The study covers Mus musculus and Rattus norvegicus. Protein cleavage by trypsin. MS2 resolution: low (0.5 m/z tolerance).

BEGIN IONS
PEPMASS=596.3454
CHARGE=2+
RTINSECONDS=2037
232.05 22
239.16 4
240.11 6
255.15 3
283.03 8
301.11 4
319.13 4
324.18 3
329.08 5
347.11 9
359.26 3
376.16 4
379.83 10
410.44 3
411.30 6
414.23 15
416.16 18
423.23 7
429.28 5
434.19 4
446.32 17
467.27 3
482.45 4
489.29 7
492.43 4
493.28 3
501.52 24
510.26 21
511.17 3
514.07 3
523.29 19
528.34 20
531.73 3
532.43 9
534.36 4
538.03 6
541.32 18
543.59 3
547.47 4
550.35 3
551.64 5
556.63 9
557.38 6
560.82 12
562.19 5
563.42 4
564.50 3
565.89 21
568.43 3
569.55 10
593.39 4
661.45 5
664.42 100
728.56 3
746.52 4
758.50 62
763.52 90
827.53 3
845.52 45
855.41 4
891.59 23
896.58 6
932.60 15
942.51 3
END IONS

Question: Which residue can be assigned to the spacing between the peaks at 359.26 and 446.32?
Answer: For a gap of 87.06, the match is serine (S), with residue mass 87.03.

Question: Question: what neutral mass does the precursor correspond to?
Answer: Mass (neutral) 1190.676 Da, computed as (m/z − 1.00728) × 2.

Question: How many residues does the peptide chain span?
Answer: 11 residues.

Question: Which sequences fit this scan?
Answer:
  ATQKVAFSALR	99%

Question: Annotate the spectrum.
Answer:
  301.11 b(3)
  359.26 y(3)
  411.30 b(4)-18
  446.32 y(4)
  501.52 y(9)-18^2
  510.26 b(5)-18 or y(9)^2
  528.34 b(5)
  560.82 y(10)^2
  593.39 y(5)
  664.42 y(6)
  763.52 y(7)
  891.59 y(8)

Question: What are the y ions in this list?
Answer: y3, y4, y5, y6, y7, y8 and y10.

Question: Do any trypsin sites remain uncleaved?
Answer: Missed cleavages: 1; C-terminal to K4.

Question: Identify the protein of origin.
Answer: Complement C1q subcomponent subunit B (C1qb, P14106, Mus musculus), residues 116 to 126 (shared; other genes: 2).

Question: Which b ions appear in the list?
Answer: b3 and b5.